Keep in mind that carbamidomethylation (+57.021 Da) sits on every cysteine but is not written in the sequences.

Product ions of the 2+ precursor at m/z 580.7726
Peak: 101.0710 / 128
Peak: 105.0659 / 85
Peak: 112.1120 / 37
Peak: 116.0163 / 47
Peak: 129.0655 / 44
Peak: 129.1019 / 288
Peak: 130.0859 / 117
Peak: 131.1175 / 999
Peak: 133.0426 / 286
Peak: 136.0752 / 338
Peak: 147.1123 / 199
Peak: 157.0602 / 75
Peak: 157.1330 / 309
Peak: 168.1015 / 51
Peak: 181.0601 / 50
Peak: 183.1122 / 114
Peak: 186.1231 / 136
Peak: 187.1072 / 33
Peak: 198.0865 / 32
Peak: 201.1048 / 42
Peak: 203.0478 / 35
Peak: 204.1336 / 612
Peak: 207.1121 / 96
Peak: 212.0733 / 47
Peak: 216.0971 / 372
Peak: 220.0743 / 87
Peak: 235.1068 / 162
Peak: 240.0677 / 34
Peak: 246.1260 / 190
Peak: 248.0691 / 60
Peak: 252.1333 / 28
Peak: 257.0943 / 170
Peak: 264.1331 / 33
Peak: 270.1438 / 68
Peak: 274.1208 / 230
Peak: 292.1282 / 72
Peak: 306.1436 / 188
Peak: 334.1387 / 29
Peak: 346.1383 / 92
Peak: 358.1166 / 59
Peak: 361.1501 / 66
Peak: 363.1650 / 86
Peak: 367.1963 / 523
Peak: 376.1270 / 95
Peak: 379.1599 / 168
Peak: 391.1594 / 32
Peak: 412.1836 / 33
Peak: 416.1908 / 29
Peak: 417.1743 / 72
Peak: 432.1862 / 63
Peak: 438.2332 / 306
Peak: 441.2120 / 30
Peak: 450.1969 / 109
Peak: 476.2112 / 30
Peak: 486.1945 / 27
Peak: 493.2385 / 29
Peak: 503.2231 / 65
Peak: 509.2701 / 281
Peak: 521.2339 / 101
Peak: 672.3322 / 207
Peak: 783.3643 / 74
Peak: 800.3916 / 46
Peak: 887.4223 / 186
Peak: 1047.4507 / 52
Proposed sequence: LCSQYAAYGK
Estimated confidence: 80%
Alternative assignments: ICSQYAAYGK, 20%
Measured neutral mass: 1159.531 Da
Assignments, taking the likeliest candidate:
Peak: 101.0710 / 128 imm. Q
Peak: 105.0659 / 85 ?
Peak: 112.1120 / 37 ?
Peak: 116.0163 / 47 ?
Peak: 129.0655 / 44 ?
Peak: 129.1019 / 288 y1-H2O+
Peak: 130.0859 / 117 y1-NH3+
Peak: 131.1175 / 999 ?
Peak: 133.0426 / 286 imm. C(cam)
Peak: 136.0752 / 338 imm. Y
Peak: 147.1123 / 199 y1+
Peak: 157.0602 / 75 ?
Peak: 157.1330 / 309 ?
Peak: 168.1015 / 51 ?
Peak: 181.0601 / 50 ?
Peak: 183.1122 / 114 ?
Peak: 186.1231 / 136 y2-H2O+
Peak: 187.1072 / 33 y2-NH3+
Peak: 198.0865 / 32 ?
Peak: 201.1048 / 42 ?
Peak: 203.0478 / 35 ?
Peak: 204.1336 / 612 y2+
Peak: 207.1121 / 96 ?
Peak: 212.0733 / 47 ?
Peak: 216.0971 / 372 ?
Peak: 220.0743 / 87 ?
Peak: 235.1068 / 162 ?
Peak: 240.0677 / 34 ?
Peak: 246.1260 / 190 a2+
Peak: 248.0691 / 60 ?
Peak: 252.1333 / 28 ?
Peak: 257.0943 / 170 ?
Peak: 264.1331 / 33 ?
Peak: 270.1438 / 68 ?
Peak: 274.1208 / 230 b2+
Peak: 292.1282 / 72 internal AYG
Peak: 306.1436 / 188 internal YAA
Peak: 334.1387 / 29 ?
Peak: 346.1383 / 92 ?
Peak: 358.1166 / 59 internal CSQ-H2O
Peak: 361.1501 / 66 b3+
Peak: 363.1650 / 86 internal QYA
Peak: 367.1963 / 523 y3+
Peak: 376.1270 / 95 internal CSQ
Peak: 379.1599 / 168 internal SQY
Peak: 391.1594 / 32 ?
Peak: 412.1836 / 33 ?
Peak: 416.1908 / 29 ?
Peak: 417.1743 / 72 ?
Peak: 432.1862 / 63 ?
Peak: 438.2332 / 306 y4+
Peak: 441.2120 / 30 ?
Peak: 450.1969 / 109 internal SQYA
Peak: 476.2112 / 30 ?
Peak: 486.1945 / 27 ?
Peak: 493.2385 / 29 ?
Peak: 503.2231 / 65 ?
Peak: 509.2701 / 281 y5+
Peak: 521.2339 / 101 ?
Peak: 672.3322 / 207 y6+
Peak: 783.3643 / 74 y7-NH3+
Peak: 800.3916 / 46 y7+
Peak: 887.4223 / 186 y8+
Peak: 1047.4507 / 52 y9+

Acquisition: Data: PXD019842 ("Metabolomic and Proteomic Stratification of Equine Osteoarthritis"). Organism(s): Equus caballus. Sample details: material: synovial fluid; extract: ProteoMiner depleted. The peptides result from digestion with trypsin. Acquisition was done on Q Exactive.